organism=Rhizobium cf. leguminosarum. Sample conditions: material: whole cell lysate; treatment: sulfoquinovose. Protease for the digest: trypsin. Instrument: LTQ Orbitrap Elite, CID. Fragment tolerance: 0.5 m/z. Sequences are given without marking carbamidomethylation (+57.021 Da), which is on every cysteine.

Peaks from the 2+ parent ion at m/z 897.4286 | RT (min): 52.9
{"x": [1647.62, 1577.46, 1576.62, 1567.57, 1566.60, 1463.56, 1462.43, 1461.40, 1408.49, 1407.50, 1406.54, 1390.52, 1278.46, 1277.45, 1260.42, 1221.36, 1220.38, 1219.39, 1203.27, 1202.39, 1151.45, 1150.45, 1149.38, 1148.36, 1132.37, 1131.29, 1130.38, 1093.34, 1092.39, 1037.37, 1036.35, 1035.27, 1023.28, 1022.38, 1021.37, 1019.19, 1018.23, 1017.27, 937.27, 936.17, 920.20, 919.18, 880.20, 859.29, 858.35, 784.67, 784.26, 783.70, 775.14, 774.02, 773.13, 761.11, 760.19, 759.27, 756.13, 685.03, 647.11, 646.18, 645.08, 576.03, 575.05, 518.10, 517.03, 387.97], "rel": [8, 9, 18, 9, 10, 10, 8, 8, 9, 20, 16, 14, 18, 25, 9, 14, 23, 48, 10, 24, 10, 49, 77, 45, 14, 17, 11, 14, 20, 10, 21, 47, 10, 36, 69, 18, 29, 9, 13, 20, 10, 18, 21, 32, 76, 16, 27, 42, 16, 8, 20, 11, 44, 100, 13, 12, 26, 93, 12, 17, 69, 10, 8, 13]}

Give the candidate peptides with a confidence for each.
NLCEQGAYVLAGNADAK 99%

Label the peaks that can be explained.
387.97 [b3+] | 517.03 [b4+] | 518.10 [y5+] | 575.05 [y6+] | 576.03 [y6+ iso1] | 645.08 [b5+] | 646.18 [y7+] | 647.11 [y7+ iso1] | 685.03 [b6-NH3+] | 756.13 [b7-NH3+] | 759.27 [y8+] | 760.19 [y8+ iso1] | 773.13 [b7+] | 774.02 [b7+ iso1] | 783.70 [y15++] | 858.35 [y9+] | 859.29 [y9+ iso1] | 919.18 [b8-NH3+] | 920.20 [b8-NH3+ iso1] | 936.17 [b8+] | 937.27 [b8+ iso1] | 1017.27 [b9-H2O+] | 1018.23 [b9-NH3+] | 1019.19 [b9-NH3+ iso1] | 1021.37 [y10+] | 1022.38 [y10+ iso1] | 1035.27 [b9+] | 1036.35 [b9+ iso1] | 1092.39 [y11+] | 1093.34 [y11+ iso1] | 1130.38 [b10-H2O+] | 1131.29 [b10-NH3+] | 1148.36 [b10+] | 1149.38 [y12+] | 1150.45 [y12+ iso1] | 1202.39 [b11-NH3+] | 1203.27 [b11-NH3+ iso1] | 1219.39 [b11+] | 1220.38 [b11+ iso1] | 1260.42 [y13-NH3+] | 1277.45 [y13+] | 1278.46 [y13+ iso1] | 1390.52 [b13+] | 1406.54 [y14+] | 1461.40 [b14+] | 1462.43 [b14+ iso1] | 1566.60 [y15+] | 1567.57 [y15+ iso1] | 1576.62 [b15+] | 1577.46 [b15+ iso1] | 1647.62 [b16+]

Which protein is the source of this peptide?
Transketolase (A4U53_22095, A0A179BRT5, Rhizobium leguminosarum), residues 530 to 546; number of other genes with the same peptide: 5.

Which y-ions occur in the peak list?
y5, y6, y7, y8, y9, y10, y11, y12, y13, y14 and y15.

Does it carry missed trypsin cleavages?
No missed sites.

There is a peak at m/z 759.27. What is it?
Identity of m/z 759.27: y8+ - the last 8 residues (LAGNADAK), charge 1+.